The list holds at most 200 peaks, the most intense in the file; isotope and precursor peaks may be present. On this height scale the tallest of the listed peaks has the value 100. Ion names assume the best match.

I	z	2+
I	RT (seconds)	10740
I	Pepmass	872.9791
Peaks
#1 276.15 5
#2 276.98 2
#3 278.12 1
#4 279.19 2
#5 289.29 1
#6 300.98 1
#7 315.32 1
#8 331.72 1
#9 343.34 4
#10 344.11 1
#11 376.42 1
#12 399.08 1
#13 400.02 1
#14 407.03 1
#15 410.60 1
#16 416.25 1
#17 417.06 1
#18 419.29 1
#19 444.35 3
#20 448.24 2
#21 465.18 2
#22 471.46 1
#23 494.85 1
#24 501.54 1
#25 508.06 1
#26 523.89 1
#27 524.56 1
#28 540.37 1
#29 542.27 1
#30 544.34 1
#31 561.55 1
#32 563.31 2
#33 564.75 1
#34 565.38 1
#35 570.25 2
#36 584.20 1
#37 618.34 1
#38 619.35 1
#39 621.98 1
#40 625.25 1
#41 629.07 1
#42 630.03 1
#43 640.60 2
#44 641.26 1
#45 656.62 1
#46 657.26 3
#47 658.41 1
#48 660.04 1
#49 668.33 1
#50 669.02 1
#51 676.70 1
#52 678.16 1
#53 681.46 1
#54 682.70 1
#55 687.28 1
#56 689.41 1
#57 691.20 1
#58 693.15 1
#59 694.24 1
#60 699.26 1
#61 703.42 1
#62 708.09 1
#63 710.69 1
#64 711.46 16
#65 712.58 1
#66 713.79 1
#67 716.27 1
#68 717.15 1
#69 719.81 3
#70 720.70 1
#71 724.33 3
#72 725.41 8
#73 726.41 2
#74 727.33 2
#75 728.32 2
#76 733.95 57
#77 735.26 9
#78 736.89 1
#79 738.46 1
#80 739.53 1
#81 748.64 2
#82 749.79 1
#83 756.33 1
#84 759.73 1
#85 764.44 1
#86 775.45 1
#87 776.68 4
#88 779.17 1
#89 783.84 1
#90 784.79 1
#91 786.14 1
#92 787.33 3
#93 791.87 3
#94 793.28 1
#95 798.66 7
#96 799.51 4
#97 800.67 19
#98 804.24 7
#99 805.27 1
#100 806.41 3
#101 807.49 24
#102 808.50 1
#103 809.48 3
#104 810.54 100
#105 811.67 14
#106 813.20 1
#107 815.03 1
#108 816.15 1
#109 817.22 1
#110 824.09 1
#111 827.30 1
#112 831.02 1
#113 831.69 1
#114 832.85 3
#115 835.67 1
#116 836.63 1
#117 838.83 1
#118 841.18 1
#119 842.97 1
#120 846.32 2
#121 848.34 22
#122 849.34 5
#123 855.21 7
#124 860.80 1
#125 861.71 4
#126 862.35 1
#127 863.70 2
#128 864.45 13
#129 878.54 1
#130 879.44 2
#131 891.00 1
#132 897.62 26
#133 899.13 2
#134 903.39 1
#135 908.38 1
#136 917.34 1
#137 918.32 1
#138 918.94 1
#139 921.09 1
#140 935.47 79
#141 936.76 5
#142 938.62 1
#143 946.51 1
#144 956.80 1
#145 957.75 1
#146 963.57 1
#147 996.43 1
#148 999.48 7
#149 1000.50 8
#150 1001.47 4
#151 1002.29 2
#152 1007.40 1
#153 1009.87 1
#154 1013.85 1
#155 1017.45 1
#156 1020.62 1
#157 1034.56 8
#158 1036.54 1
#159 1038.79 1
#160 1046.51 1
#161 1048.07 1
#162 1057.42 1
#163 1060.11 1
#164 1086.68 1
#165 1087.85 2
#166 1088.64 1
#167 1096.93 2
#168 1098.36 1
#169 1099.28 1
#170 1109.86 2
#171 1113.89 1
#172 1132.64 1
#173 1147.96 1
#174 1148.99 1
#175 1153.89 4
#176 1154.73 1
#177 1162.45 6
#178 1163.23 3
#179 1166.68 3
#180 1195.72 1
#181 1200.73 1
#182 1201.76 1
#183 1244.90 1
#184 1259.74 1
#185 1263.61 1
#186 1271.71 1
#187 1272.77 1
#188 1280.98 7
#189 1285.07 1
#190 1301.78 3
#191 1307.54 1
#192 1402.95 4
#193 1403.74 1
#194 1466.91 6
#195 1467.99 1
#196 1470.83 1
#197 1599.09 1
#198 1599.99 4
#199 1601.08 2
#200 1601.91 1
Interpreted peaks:
279.19	y2
848.34	y7
935.47	y8
1034.56	y9
1301.78	y12
343.34	b1
444.35	b2
711.46	b5
810.54	b6
897.62	b7
1166.68	b10
1466.91	b12
712.58	b5+i
811.67	b6+i
849.34	y7+i
1467.99	b12+i
Possible identities:
1. [TMT6plex]-ITGPIVSPDGNWFL (99%)
Modified residues: a TMT 6/10/11-plex tag on the N-terminus; Elemental formula: C80[13C]4H126N17[15N]O22; Calculated monoisotopic mass: 1743.9399 Da; Mass error: +2.2 ppm; Bond coverage: 7 of 13; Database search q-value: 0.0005; Organism: Paratrimastix pyriformis; Measured neutral mass: 1743.944 Da; Specificity: one end was not made by the enzyme

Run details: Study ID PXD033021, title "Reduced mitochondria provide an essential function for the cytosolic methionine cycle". The origin of the sample is Paratrimastix pyriformis. Experimental condition: material: cells; tmt channels: differential centrifugation subcellular fractions (LOPIT). Protein digestion was performed with trypsin. Fragmentation: CID; instrument: Orbitrap Fusion. Fragment masses are of low resolution, good to about 0.5 m/z.